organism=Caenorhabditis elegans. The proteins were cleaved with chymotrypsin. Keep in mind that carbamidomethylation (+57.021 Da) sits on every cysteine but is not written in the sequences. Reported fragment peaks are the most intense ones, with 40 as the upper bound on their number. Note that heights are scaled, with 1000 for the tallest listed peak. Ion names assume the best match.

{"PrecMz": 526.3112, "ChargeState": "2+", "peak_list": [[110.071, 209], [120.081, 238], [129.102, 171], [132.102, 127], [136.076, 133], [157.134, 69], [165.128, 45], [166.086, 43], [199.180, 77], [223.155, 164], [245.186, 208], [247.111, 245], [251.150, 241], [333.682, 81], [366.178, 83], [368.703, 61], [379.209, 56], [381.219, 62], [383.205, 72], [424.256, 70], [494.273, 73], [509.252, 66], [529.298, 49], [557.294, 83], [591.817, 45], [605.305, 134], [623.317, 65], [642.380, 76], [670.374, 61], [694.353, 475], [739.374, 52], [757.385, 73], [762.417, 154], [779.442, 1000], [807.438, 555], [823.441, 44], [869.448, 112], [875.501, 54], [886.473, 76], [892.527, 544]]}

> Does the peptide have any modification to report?
No reportable modification.

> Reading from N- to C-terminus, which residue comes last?
Leucine or isoleucine [L/I].

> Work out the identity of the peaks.
132.10 is y1+ +L, 245.19 is y2+ +L, 251.15 is b2+ +HL, 366.18 is b3+ +D, 494.27 is b4+ +K, 623.32 is b5+ +E, 694.35 is b6+ +A, 807.44 is b7+ +I, 605.31 is b5-H2O+, 223.16 is a2+, 779.44 is a7+, 110.07 is Imm-H

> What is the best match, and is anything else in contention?
HLDKEAILL, 99%

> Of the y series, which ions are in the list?
y1 and y2.

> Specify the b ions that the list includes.
b2, b3, b4, b5, b6 and b7.

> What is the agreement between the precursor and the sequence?
Calculated m/z: 526.3109; error: +0.5 ppm.

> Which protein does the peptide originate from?
Uncharacterized protein (CELE_Y53F4B.11, Q9NAC0), residues 13 to 21.